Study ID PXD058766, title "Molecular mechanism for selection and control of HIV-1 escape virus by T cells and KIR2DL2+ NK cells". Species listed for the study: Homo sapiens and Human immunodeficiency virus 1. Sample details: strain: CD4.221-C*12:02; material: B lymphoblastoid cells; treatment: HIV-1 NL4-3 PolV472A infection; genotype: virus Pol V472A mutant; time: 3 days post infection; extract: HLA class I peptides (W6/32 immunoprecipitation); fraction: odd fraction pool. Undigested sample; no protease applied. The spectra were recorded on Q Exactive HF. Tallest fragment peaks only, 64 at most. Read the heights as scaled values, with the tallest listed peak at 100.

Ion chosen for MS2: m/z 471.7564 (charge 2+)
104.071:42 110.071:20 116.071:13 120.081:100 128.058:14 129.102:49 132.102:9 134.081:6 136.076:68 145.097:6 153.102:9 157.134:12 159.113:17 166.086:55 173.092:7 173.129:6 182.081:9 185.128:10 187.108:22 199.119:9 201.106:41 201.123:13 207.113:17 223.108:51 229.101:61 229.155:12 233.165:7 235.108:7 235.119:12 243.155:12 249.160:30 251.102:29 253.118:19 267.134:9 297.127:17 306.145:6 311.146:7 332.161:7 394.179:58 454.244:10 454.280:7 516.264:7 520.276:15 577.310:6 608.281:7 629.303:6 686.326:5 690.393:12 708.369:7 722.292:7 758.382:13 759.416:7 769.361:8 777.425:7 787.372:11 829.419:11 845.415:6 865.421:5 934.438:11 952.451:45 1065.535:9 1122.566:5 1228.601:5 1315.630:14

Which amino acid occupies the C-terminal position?
Phenylalanine, i.e. F.

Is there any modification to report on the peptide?
Negative.

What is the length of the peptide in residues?
9 amino acid residues.

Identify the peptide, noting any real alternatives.
LATHPGISF, 99%

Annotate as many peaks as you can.
| m/z | ion |
|---|---|
| 110.071 | imm(H) |
| 120.081 | imm(F) |
| 157.134 | a2 |
| 166.086 | y1 |
| 185.128 | b2 |
| 235.108 | y2-18 |
| 253.118 | y2 |
| 520.276 | y5 |
| 577.310 | b6 |
| 690.393 | b7 |
| 758.382 | y7 |
| 759.416 | b8-18 |
| 777.425 | b8 |
| 829.419 | y8 |

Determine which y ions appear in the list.
y1, y2, y5, y7 and y8.